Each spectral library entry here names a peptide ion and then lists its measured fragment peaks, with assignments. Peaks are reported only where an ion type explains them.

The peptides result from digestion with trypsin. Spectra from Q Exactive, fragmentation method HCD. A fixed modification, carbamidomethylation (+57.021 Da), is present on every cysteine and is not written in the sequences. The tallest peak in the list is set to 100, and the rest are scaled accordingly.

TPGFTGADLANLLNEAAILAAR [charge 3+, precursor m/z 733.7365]
317.193 17 y3
414.199 12 int DLAN
430.277 27 y4
543.361 32 y5
614.399 48 y6
685.437 52 y7
747.329 21 b8
814.479 30 y8
860.414 29 b9
911.496 13 y9-NH3
913.437 8 b10-H2O
928.521 100 y9
931.445 21 b10
1024.578 9 y10-NH3
1027.484 12 b11-H2O
1028.479 13 b11-H2O isotope
1041.605 34 y10
1045.495 54 b11
1158.577 21 b12
Posterior probability: 0.90